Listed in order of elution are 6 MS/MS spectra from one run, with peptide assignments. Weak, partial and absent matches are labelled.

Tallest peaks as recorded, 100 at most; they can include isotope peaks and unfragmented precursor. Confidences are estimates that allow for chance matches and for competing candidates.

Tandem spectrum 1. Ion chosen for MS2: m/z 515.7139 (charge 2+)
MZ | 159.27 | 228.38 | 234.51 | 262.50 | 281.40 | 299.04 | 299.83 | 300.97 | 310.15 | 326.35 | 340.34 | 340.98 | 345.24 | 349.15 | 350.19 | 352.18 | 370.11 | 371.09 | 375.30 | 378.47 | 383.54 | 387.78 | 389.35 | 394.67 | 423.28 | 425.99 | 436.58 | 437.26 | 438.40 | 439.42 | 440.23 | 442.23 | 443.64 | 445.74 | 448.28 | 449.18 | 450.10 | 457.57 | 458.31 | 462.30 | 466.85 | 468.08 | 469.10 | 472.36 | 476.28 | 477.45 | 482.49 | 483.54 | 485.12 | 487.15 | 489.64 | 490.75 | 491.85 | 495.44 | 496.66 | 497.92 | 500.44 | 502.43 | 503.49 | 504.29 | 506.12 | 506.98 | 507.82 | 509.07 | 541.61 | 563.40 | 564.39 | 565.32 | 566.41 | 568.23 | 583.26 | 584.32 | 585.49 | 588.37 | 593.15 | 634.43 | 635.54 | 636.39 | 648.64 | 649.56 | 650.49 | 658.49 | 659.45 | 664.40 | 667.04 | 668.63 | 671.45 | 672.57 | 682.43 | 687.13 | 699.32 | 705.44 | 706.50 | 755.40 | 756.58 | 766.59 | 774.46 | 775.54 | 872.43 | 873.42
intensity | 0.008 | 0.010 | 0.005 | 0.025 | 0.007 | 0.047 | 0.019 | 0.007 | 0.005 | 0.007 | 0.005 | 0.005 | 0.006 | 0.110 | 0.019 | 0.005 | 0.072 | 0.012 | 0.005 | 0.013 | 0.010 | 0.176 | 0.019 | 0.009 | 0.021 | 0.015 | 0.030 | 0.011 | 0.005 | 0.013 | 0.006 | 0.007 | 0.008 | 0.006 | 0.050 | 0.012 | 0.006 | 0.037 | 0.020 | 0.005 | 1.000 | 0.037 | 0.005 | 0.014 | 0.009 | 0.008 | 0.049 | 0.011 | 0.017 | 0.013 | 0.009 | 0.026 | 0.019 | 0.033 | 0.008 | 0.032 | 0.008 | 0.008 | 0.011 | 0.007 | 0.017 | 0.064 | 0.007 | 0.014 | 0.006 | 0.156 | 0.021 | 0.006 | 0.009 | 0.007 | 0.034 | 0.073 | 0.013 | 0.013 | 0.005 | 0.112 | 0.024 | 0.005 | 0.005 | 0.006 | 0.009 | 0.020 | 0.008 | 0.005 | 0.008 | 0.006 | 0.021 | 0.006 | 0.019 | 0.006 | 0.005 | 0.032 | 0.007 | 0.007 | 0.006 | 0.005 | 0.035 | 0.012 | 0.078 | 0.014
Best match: SAS(ph)AADVSSR
Match confidence: near certain, 99%
Lower-ranked matches: none
Fragment assignments: 349.15 = y3, 448.28 = y4, 563.40 = y5, 634.43 = y6, 705.44 = y7, 872.43 = y8, 583.26 = b6, 774.46 = y8-H3PO4, 387.78 = y8-H3PO4^2, 423.28 = y9-H3PO4^2, 370.11 = b5-H3PO4, 584.32 = b7-H3PO4, 671.45 = b8-H3PO4, 466.85 = prec-H3PO4^2, 506.98 = prec-H2O^2, 350.19 = y3+i, 371.09 = b5-H3PO4+i, 449.18 = y4+i, 564.39 = y5+i, 585.49 = b7-H3PO4+i, 635.54 = y6+i, 672.57 = b8-H3PO4+i, 706.50 = y7+i, 775.54 = y8-H3PO4+i, 873.42 = y8+i

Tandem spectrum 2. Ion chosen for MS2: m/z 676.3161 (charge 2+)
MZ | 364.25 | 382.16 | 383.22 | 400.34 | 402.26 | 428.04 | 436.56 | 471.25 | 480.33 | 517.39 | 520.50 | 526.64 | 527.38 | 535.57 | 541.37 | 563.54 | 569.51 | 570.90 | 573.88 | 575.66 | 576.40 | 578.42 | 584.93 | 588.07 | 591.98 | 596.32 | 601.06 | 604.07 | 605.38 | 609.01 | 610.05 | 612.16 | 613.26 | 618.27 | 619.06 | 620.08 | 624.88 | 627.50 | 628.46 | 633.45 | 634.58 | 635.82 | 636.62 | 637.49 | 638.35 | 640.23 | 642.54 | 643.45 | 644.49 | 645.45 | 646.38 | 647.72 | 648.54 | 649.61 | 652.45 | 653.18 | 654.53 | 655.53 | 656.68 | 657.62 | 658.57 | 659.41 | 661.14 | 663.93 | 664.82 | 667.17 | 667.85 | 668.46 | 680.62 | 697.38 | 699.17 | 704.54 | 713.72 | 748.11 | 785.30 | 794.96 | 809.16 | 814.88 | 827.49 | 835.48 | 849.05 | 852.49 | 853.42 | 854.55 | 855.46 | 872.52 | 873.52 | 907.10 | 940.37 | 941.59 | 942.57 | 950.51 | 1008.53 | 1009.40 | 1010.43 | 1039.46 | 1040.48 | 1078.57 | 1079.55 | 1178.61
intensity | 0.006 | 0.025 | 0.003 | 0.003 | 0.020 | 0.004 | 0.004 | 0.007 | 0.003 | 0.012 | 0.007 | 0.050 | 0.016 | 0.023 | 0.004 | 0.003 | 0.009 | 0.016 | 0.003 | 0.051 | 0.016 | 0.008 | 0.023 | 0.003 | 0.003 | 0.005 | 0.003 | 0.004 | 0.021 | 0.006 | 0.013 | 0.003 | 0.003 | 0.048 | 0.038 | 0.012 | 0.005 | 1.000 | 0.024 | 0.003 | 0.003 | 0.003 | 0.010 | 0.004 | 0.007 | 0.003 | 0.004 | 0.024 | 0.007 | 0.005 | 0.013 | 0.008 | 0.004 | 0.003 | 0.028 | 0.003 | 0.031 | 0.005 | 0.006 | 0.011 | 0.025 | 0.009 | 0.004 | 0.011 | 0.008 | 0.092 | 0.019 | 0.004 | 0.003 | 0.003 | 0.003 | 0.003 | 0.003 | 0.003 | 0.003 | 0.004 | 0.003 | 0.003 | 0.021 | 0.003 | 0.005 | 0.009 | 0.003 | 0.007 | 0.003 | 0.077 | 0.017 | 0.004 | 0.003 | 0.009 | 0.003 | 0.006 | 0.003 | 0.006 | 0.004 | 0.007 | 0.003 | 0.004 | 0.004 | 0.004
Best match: LAQS(ph)PEEDKVR
Match confidence: near certain, 99%
Lower-ranked matches: none
Fragment assignments: 872.52 = y7, 535.57 = y9-H3PO4^2, 382.16 = b4-H3PO4, 627.50 = prec-H3PO4^2, 667.17 = prec-H2O^2, 383.22 = b4-H3PO4+i, 873.52 = y7+i

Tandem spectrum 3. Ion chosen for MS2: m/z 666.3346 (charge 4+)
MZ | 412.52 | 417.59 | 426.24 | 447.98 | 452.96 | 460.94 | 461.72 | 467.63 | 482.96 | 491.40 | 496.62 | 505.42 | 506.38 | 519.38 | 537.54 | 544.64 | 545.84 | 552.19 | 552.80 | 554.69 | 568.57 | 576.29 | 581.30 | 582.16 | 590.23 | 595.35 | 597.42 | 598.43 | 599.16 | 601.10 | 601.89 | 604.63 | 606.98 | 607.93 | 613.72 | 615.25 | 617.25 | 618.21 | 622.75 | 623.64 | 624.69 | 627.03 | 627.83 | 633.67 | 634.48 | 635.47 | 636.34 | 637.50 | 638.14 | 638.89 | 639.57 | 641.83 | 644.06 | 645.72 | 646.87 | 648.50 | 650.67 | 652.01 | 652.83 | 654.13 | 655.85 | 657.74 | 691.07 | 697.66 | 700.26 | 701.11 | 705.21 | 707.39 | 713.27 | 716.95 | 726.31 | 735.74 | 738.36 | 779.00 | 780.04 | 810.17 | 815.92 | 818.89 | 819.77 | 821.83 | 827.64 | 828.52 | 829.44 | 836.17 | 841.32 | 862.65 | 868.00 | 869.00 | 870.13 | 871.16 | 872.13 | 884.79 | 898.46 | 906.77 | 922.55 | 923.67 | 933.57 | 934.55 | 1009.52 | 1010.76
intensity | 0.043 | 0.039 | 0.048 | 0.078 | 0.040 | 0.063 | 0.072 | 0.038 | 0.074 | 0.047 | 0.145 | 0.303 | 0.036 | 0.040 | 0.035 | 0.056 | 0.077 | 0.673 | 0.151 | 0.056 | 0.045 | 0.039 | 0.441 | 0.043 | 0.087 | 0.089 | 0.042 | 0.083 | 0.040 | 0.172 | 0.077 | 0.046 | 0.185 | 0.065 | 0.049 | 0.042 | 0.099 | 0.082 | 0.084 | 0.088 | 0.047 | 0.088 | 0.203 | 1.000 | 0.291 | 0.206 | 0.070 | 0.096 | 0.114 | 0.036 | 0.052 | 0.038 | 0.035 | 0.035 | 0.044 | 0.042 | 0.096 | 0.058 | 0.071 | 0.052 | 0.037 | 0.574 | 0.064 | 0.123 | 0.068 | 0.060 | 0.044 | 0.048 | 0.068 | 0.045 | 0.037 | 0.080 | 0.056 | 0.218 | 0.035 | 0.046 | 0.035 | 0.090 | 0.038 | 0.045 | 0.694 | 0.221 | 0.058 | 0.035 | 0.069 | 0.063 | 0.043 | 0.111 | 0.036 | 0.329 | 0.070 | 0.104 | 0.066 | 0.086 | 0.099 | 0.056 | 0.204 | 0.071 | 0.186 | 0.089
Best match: AADRLPNLASPSAEGPPRPS(ph)PGTAPR
Match confidence: very likely, 95%
Lower-ranked matches: AADRLPNLASPSAEGPPRPSPGT(ph)APR [long shot, 5%]
Too few site-determining ions to place the modification firmly.
Fragment assignments (top candidate): 598.43 = y6, 606.98 = y11^2, 735.74 = y14^2, 779.00 = y15^2, 827.64 = y16^2, 552.19 = y16^3, 871.16 = y17^2, 906.77 = y18^2, 738.36 = b7, 922.55 = b9, 1009.52 = b10, 505.42 = b10^2, 697.66 = b14^2, 633.67 = b19^3, 581.30 = y17^3 or y6-NH3, 923.67 = b9+i

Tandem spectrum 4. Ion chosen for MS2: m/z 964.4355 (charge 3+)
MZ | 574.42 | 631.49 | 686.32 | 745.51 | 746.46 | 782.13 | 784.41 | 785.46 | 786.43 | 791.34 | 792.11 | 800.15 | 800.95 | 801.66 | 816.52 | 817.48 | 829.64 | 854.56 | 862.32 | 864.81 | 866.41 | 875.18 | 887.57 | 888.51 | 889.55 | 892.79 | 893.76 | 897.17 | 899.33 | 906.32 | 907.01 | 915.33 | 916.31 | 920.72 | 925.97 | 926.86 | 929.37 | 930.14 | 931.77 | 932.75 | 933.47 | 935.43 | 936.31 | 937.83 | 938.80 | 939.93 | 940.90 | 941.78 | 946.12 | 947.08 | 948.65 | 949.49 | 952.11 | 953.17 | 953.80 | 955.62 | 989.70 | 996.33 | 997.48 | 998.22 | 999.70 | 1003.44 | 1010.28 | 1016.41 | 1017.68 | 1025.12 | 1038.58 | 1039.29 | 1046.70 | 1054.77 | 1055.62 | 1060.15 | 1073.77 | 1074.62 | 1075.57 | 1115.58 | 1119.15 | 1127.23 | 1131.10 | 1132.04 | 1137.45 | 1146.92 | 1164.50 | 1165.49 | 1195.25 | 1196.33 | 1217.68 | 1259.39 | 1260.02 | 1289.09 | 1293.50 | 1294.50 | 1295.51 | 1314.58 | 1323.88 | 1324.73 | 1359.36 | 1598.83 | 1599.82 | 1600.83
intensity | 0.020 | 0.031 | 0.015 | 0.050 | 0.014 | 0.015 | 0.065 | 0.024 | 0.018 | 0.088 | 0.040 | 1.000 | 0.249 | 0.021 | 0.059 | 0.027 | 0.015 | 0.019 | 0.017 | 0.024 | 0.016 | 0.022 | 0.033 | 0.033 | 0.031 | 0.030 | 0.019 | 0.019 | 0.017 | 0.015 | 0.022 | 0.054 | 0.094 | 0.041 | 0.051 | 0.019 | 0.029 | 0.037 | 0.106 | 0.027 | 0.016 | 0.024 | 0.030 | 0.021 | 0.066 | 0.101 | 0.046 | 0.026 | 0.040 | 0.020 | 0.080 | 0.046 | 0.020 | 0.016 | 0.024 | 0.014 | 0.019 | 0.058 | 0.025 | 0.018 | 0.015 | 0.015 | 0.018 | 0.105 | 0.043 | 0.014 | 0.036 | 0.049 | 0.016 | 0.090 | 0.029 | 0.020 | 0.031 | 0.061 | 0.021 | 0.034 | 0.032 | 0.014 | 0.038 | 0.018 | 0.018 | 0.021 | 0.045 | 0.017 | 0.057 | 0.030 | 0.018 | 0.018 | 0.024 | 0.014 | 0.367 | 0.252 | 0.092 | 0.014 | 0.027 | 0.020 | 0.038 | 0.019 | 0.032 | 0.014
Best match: RSS(ph)LMEPDPAEPPSTTVEAANGAEQAR
Match confidence: toss-up, 55%
Lower-ranked matches: RS(ph)SLMEPDPAEPPSTTVEAANGAEQAR [toss-up, 45%]
Too few site-determining ions to place the modification firmly.
Fragment assignments (top candidate): 631.49 = y6, 745.51 = y7, 816.52 = y8, 887.57 = y9, 1016.41 = y10, 1115.58 = y11, 800.15 = y16^2, 948.65 = y19^2, 1054.77 = y21^2, 1119.15 = y22^2, 784.41 = b6, 996.33 = b8, 1164.50 = b10, 1293.50 = b11, 1038.58 = b19^2, 1131.10 = b21^2, 1195.25 = b23^2, 791.34 = y16-H2O^2 or y16-NH3^2, 939.93 = y19-NH3^2 or y19-H2O^2, 931.77 = prec-H3PO4^3, 746.46 = y7+i, 785.46 = b6+i, 817.48 = y8+i, 997.48 = b8+i, 1165.49 = b10+i, 1294.50 = b11+i

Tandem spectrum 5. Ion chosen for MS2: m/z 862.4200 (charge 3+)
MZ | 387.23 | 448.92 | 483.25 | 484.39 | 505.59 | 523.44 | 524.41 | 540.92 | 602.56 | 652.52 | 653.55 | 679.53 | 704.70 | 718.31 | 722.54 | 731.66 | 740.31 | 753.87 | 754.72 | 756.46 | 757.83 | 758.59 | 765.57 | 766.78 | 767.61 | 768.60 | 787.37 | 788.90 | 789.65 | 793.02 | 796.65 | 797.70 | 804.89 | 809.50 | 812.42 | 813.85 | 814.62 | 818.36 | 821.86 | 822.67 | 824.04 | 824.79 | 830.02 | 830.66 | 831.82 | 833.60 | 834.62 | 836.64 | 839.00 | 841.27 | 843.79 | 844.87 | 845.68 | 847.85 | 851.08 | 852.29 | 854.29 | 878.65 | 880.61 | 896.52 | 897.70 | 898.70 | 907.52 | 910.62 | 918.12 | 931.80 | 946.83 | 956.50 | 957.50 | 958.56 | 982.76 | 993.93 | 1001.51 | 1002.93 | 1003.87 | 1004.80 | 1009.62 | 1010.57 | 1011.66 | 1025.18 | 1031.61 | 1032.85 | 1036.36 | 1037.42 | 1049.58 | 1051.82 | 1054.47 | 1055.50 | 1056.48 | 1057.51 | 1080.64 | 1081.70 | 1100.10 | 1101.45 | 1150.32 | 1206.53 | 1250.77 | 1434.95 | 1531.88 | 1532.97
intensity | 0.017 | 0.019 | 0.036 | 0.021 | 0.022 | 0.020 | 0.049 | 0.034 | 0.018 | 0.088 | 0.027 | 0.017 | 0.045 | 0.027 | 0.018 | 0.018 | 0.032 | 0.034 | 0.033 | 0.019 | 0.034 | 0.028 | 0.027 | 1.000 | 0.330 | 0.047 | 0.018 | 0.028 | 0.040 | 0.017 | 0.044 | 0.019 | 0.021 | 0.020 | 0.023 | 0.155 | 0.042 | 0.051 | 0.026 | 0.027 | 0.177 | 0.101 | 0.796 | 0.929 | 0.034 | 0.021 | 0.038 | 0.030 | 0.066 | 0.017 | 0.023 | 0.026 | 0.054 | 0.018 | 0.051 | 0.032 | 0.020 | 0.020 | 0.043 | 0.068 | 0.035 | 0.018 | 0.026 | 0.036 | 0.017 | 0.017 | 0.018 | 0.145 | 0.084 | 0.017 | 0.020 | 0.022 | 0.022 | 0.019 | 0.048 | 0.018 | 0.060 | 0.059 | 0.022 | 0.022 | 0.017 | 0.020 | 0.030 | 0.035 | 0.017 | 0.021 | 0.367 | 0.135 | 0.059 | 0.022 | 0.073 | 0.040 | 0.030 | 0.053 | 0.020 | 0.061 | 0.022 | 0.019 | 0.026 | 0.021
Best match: RQESGS(ph)SLEPPSGLALEDGAHVLR
Match confidence: toss-up, 40%
Lower-ranked matches: RQES(ph)GSSLEPPSGLALEDGAHVLR [long shot, 35%]; RQESGSS(ph)LEPPSGLALEDGAHVLR [long shot, 20%]
Too few site-determining ions to place the modification firmly.
Fragment assignments (top candidate): 524.41 = y4, 652.52 = y6, 896.52 = y8, 1009.62 = y9, 1080.64 = y10, 1250.77 = y12, 1531.88 = y15, 830.66 = y16^2, 812.42 = b7, 1054.47 = b9, 788.90 = b15^2, 483.25 = b4-H2O, 907.52 = b8-H2O, 956.50 = b9-H3PO4, 796.65 = b16-H3PO4^2, 982.76 = b20-H3PO4^2, 766.78 = y15^2 or b22^3, 830.02 = prec-H3PO4^3, 653.55 = y6+i, 897.70 = y8+i, 957.50 = b9-H3PO4+i, 1055.50 = b9+i, 1081.70 = y10+i, 1532.97 = y15+i

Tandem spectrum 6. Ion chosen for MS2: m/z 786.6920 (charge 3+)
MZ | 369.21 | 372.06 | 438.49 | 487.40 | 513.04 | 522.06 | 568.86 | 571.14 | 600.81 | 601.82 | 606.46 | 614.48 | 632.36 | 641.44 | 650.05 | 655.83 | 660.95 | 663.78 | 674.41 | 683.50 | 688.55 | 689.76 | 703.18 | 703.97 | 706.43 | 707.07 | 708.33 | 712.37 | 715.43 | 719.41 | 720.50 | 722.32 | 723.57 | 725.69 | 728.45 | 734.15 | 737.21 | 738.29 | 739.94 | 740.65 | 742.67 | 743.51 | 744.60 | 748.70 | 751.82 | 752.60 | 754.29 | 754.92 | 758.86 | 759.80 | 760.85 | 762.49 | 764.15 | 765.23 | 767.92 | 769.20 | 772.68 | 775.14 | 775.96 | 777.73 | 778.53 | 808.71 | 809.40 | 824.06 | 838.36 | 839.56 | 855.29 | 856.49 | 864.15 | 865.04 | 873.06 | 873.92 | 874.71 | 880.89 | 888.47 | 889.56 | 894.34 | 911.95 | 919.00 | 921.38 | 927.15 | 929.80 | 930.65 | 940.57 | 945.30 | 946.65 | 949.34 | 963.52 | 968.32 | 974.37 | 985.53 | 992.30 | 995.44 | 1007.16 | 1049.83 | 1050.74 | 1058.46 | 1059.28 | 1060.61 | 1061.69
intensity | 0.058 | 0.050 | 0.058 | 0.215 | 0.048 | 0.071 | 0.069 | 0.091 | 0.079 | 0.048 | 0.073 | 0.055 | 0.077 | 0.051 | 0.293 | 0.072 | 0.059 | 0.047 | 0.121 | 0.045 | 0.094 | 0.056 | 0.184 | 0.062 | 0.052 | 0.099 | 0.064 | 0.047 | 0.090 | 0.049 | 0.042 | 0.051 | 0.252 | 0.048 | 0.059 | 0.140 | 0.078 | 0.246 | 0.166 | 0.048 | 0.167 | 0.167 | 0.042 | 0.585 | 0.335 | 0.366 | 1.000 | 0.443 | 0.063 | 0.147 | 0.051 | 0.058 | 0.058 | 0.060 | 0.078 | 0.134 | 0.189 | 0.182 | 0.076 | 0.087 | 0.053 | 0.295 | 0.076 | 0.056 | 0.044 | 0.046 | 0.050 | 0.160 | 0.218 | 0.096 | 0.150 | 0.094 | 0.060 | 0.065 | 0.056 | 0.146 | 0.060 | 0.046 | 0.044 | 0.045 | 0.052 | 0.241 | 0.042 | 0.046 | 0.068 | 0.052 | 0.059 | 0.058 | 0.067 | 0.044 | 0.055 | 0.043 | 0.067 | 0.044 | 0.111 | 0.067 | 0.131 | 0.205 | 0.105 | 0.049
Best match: LEEELELGFSAS(ph)PPSRS(ph)PPR
Match confidence: likely, 65%
Lower-ranked matches: LEEELELGFSAS(ph)PPS(ph)RSPPR [long shot, 15%]; LEEELELGFS(ph)ASPPSRS(ph)PPR [long shot, 5%]
Too few site-determining ions to place the modification firmly.
Fragment assignments (top candidate): 369.21 = y3, 487.40 = y8^2, 650.05 = y11^2, 723.57 = y12^2, 751.82 = y13^2, 808.71 = y14^2, 873.06 = y15^2, 929.80 = y16^2, 1058.46 = y18^2, 856.49 = b7, 1060.61 = b9, 946.65 = b17-H3PO4^2, 674.41 = y5-H2O or y12-H3PO4^2, 754.29 = prec-H3PO4^3, 1061.69 = b9+i

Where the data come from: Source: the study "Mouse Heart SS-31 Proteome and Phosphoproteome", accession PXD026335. The material is from Mus musculus. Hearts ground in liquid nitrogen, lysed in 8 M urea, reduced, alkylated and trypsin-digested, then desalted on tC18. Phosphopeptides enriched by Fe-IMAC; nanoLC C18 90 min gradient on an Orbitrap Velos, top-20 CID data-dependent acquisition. Experimental condition: material: heart; extract: phosphopeptide enrichment (Fe-IMAC); method: LTQ Orbitrap Velos, CID ion trap MS/MS. Digestion was done with trypsin. Fragmentation used: CID. Fragment m/z values are accurate only to about 0.5.